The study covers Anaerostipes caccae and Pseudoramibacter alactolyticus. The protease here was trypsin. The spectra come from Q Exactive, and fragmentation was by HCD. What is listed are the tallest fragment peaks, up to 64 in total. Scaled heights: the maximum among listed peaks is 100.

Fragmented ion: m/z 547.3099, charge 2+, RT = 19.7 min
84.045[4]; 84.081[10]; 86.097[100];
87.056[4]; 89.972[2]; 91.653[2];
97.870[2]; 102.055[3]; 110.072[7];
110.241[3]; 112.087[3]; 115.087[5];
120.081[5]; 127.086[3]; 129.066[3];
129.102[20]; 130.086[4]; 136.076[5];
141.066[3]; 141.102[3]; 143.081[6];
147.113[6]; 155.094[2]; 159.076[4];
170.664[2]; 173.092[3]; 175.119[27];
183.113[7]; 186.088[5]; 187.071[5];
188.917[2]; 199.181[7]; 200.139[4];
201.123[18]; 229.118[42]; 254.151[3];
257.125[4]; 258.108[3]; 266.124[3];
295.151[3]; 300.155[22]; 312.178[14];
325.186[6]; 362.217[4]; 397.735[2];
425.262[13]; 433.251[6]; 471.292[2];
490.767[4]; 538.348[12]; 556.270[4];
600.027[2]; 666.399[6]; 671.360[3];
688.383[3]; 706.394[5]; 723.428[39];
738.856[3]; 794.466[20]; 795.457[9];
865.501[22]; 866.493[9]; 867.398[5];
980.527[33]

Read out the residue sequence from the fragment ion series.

The precursor has m/z 547.3099 and charge 2+, which gives a neutral mass of 1092.605 Da.

y fragments, read from the C-terminus, starting with one water and one proton (19.018):
y1 175.119: +156.101 = R
y2 312.178: +137.059 = H
y3 425.262: +113.084 = L/I
y4 538.348: +113.086 = L/I
y5 666.399: +128.051 = Q
y6 723.428: +57.029 = G
y7 794.466: +71.038 = A
y8 865.501: +71.035 = A
y9 980.527: +115.026 = D
From the end of the y ladder to the whole peptide (MH+): 113.09 = L/I

In the b series, reading runs from the N-terminus and begins at a proton (1.007):
b2 229.118: +228.111 = a gap (could be D + L/I, or E + V, or M + P, in either order)
b3 300.155: +71.037 = A
b ion 556.270: +256.115 = perhaps Q + Q

The peptide IDAAGQILHR is the match, with a theoretical mass of 1092.604 Da. Telling L from I takes more than these masses.

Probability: 0.99
Fragment matches: y1 (175.12); y2 (312.18); y3 (425.26); y4 (538.35); y5 (666.40); y6 (723.43); y6(2+) (362.22); y7 (794.47); y7(2+) (397.74); y8 (865.50); y8(2+) (433.25); y9 (980.53); y9(2+) (490.77); b2 (229.12); b3 (300.16); b6 (556.27); y2-NH3 (295.15); y6-NH3 (706.39); a2 (201.12); int. AA-CO (115.09); int. AG (129.07); int. AA (143.08); int. DA-CO (159.08); int. GQ (186.09); int. DA (187.07); int. AGQ (257.13); int. DAA (258.11); imm Q-NH3 (84.05); imm L/I (86.10); imm H (110.07); imm R-NH3 (112.09)